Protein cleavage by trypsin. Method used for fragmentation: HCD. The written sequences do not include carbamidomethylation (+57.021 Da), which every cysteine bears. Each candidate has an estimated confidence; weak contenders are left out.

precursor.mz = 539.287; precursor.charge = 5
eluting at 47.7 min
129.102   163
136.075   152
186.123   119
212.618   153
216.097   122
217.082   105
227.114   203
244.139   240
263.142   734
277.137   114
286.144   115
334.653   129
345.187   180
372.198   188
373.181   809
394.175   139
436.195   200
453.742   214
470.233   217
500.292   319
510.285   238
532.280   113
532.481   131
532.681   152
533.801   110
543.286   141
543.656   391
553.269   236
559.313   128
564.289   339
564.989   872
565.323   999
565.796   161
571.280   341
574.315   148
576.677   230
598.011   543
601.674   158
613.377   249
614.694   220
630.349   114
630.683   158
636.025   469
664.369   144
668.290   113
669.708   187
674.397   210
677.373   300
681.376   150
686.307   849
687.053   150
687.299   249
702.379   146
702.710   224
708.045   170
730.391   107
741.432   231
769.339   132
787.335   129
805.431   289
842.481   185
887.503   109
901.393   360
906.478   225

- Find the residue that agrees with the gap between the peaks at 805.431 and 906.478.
  Subtraction gives 101.047, which matches the residue mass of threonine (T) (101.048).

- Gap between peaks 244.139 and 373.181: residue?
  The observed gap, 129.042, agrees with the residue mass of glutamate (E), 129.043.

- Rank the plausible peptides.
  SREPTDTNVLRYIQLTQLKM[Oxidation]NR
Confidence in the match: confident
Other contenders: none close

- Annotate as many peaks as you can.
  136.075 = Y immonium, 216.097 = int. TN, 217.082 = int. TD, 227.114 = b2-NH3, 244.139 = b2, 277.137 = b5-H2O++, 286.144 = b5++, 334.653 = b6-H2O++, 345.187 = a3, 372.198 = y3-CH4SO, 373.181 = b3, 436.195 = y3, 453.742 = y7++, 470.233 = b4, 500.292 = y4-CH4SO, 510.285 = y8++, 543.286 = a5, 553.269 = b5-H2O, 564.289 = y4, 564.989 = y13+++, 565.323 = y13+++ isotope, 565.796 = y9-NH3++, 571.280 = b5, 574.315 = y9++, 598.011 = y14+++, 613.377 = y5-CH4SO, 636.025 = y15+++, 668.290 = b6-H2O, 669.708 = y16+++, 677.373 = y5, 686.307 = b6, 708.045 = y17+++, 741.432 = y6-CH4SO, 769.339 = b7-H2O, 805.431 = y6, 842.481 = y7-CH4SO, 887.503 = y14-H2O++, 901.393 = b8, 906.478 = y7

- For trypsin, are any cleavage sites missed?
  Yes, 3; the enzyme did not cut after R2, R11 and K19.

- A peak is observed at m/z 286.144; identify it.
  For m/z 286.144, the assignment is b5++: the first 5 residues (SREPT), charge 2+.